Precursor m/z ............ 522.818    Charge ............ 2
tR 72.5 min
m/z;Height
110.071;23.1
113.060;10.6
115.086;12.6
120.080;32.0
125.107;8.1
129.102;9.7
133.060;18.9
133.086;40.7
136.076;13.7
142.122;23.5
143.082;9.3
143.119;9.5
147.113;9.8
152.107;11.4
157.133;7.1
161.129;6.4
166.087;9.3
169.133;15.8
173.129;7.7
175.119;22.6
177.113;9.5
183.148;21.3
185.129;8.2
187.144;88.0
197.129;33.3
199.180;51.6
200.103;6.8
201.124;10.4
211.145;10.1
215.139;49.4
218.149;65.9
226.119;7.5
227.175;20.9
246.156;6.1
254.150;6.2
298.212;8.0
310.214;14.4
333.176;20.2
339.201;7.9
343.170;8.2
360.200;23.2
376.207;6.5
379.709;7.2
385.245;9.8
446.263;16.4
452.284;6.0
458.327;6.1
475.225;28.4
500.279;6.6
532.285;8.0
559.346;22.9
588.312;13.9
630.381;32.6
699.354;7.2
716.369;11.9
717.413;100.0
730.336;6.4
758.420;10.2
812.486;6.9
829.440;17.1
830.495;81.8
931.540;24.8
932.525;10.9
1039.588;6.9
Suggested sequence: unidentified
Neutral mass: 1043.621 Da

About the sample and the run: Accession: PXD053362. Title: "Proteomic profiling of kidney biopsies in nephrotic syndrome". This sample is of Homo sapiens origin. Recorded for this sample: material: laser-microdissected kidney biopsy tissue (FFPE); clinical group: idiopathic nephrotic syndrome. The proteins had been digested by trypsin. Acquisition details: instrument Orbitrap Exploris 480, fragmentation HCD.